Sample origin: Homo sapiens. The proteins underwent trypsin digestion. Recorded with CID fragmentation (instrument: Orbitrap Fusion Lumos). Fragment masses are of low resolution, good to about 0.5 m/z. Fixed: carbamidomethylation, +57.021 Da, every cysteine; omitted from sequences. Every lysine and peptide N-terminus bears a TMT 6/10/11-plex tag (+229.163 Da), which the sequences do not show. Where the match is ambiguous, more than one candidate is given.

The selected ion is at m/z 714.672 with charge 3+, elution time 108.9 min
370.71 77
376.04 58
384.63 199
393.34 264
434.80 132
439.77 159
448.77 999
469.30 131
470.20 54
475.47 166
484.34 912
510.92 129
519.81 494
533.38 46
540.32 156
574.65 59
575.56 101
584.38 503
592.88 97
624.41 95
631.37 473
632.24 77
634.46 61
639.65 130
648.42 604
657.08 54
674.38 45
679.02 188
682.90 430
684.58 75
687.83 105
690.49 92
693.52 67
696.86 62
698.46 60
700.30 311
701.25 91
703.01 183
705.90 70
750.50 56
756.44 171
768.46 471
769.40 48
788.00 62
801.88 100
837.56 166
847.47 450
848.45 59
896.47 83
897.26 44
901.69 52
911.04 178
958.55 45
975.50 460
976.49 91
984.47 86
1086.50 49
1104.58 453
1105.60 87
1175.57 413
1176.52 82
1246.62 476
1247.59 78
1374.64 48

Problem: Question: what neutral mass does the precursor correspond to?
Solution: The neutral mass is 2140.994 Da, from (m/z − 1.00728) × 3.

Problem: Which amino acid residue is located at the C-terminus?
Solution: Arginine (R).

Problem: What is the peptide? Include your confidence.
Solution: QSADHQAAEQFCAFFR - 99%

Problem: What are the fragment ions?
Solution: 384.63 [b5++]; 448.77 [b6++]; 469.30 [y3]; 470.20 [y3 isotope]; 484.34 [b7++]; 510.92 [b8-H2O++]; 519.81 [b8++]; 540.32 [y4]; 575.56 [b9-H2O++]; 584.38 [b9++]; 631.37 [b4]; 632.24 [b4 isotope]; 648.42 [b10++]; 679.02 [y11-H2O++]; 687.83 [y11++]; 700.30 [y5]; 701.25 [y5 isotope]; 750.50 [b5-H2O]; 756.44 [y12++]; 768.46 [b5]; 769.40 [b5 isotope]; 801.88 [b12++]; 837.56 [b13++]; 847.47 [y6]; 848.45 [y6 isotope]; 896.47 [b6]; 911.04 [b14++]; 958.55 [y7-NH3]; 975.50 [y7]; 976.49 [y7 isotope]; 984.47 [b15++]; 1086.50 [y8-H2O]; 1104.58 [y8]; 1105.60 [y8 isotope]; 1175.57 [y9]; 1176.52 [y9 isotope]; 1246.62 [y10]; 1247.59 [y10 isotope]; 1374.64 [y11]

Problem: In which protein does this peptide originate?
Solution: Jerky protein homolog (JRK, O75564), residues 155 to 170.

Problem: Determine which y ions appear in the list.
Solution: y3, y4, y5, y6, y7, y8, y9, y10, y11 and y12.

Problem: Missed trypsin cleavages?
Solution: None present.

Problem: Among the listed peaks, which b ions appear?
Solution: b4, b5, b6, b7, b8, b9, b10, b12, b13, b14 and b15.